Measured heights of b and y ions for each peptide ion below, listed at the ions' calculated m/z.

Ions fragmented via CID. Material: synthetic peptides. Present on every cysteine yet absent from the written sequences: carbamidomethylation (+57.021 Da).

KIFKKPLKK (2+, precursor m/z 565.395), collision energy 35
(242.186; 5) (b2)
(243.176; 2) (y4^2+)
(275.208; 5) (y2)
(307.223; 2) (y5^2+)
(371.271; 10) (y6^2+)
(371.752; 5) (b6^2+)
(389.255; 10) (b3)
(428.294; 3) (b7^2+)
(444.805; 3) (y7^2+)
(485.345; 26) (y4)
(492.342; 100) (b8^2+)
(501.347; 67) (y8^2+)
(517.350; 25) (b4)
(613.440; 16) (y5)
(645.445; 19) (b5)
(741.535; 8) (y6)
(742.497; 14) (b6)
(855.581; 16) (b7)
(888.603; 44) (y7)
(983.676; 22) (b8)
(1001.687; 17) (y8)

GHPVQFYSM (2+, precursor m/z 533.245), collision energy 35
(150.058; 1) (y1)
(195.088; 5) (b2)
(237.090; 57) (y2)
(333.672; 1) (b6^2+)
(391.209; 7) (b4)
(400.154; 15) (y3)
(415.203; 14) (b7^2+)
(458.719; 61) (b8^2+)
(504.734; 18) (y8^2+)
(519.267; 36) (b5)
(547.222; 13) (y4)
(666.336; 26) (b6)
(675.281; 7) (y5)
(829.399; 100) (b7)
(871.402; 5) (y7)
(916.431; 41) (b8)

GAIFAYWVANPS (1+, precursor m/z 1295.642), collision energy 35
(623.319; 4) (b6)
(673.330; 3) (y6)
(809.398; 16) (b7)
(836.394; 2) (y7)
(907.431; 4) (y8)
(908.466; 43) (b8)
(979.504; 40) (b9)
(1093.547; 100) (b10)
(1190.599; 11) (b11)

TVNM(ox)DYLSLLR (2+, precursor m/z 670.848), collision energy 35
(201.123; 1) (b2)
(288.203; 5) (y2)
(315.166; 1) (b3)
(401.287; 6) (y3)
(462.202; 2) (b4)
(488.319; 20) (y4)
(513.768; 1) (y8^2+)
(570.790; 100) (y9^2+)
(577.229; 3) (b5)
(601.403; 11) (y5)
(620.324; 3) (y10^2+)
(740.292; 2) (b6)
(764.466; 9) (y6)
(853.376; 4) (b7)
(879.493; 15) (y7)
(940.408; 1) (b8)
(1026.529; 6) (y8)
(1053.492; 1) (b9)
(1140.572; 26) (y9)
(1166.576; 2) (b10)

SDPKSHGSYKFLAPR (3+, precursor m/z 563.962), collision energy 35
(343.209; 29) (y3)
(456.293; 43) (y4)
(515.246; 29) (b5)
(519.790; 29) (y9^2+)
(544.262; 57) (b10^2+)
(588.320; 14) (y10^2+)
(603.361; 86) (y5)
(617.796; 14) (b11^2+)
(631.836; 100) (y11^2+)
(674.338; 14) (b12^2+)
(731.456; 29) (y6)
(744.410; 86) (y13^2+)

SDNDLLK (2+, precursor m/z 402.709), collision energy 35
(147.113; 20) (y1)
(203.066; 34) (b2)
(260.197; 14) (y2)
(317.109; 1) (b3)
(359.193; 1) (y6^2+)
(373.281; 8) (y3)
(432.136; 5) (b4)
(488.308; 10) (y4)
(545.220; 7) (b5)
(602.351; 100) (y5)
(658.304; 15) (b6)
(717.378; 10) (y6)

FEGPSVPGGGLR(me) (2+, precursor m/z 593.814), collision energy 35
(277.118; 5) (b2)
(285.672; 1) (y6^2+)
(334.140; 4) (b3)
(335.206; 2) (y7^2+)
(427.248; 6) (y9^2+)
(455.759; 29) (y10^2+)
(473.283; 2) (y5)
(518.225; 1) (b5)
(520.280; 2) (y11^2+)
(570.336; 100) (y6)
(617.293; 25) (b6)
(669.404; 3) (y7)
(756.436; 2) (y8)
(853.489; 5) (y9)
(910.510; 17) (y10)

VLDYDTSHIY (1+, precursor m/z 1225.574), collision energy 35
(432.224; 4) (y3)
(519.256; 3) (y4)
(606.277; 1) (b5)
(620.304; 4) (y5)
(707.325; 2) (b6)
(735.331; 2) (y6)
(794.357; 2) (b7)
(898.394; 11) (y7)
(931.416; 56) (b8)
(1013.421; 4) (y8)
(1044.500; 100) (b9)

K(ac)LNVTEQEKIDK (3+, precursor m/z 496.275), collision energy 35
(147.113; 1) (y1)
(262.140; 3) (y2)
(284.197; 10) (b2)
(375.224; 3) (y3)
(380.714; 2) (y6^2+)
(398.240; 7) (b3)
(445.235; 2) (y7^2+)
(503.319; 2) (y4)
(545.293; 8) (y9^2+)
(598.356; 2) (b5)
(602.314; 100) (y10^2+)
(632.361; 3) (y5)
(658.856; 20) (y11^2+)
(670.856; 11) (b11^2+)
(727.398; 1) (b6)
(760.420; 4) (y6)
(889.463; 3) (y7)
(984.500; 1) (b8)
(990.510; 6) (y8)

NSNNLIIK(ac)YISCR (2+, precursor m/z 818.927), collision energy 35
(335.150; 23) (y2)
(422.182; 77) (y3)
(430.168; 5) (b4)
(491.263; 1) (y7^2+)
(535.266; 64) (y4)
(543.252; 22) (b5)
(551.798; 11) (b9^2+)
(604.347; 2) (y9^2+)
(608.340; 6) (b10^2+)
(651.856; 27) (b11^2+)
(656.336; 21) (b6)
(661.368; 97) (y10^2+)
(698.329; 71) (y5)
(718.390; 9) (y11^2+)
(761.906; 41) (y12^2+)
(769.420; 15) (b7)
(868.435; 77) (y6)
(939.526; 17) (b8)
(981.519; 100) (y7)
(1094.603; 54) (y8)
(1102.589; 34) (b9)
(1207.687; 13) (y9)
(1215.673; 43) (b10)
(1302.705; 13) (b11)
(1321.730; 10) (y10)
(1435.773; 2) (y11)
(1462.736; 7) (b12)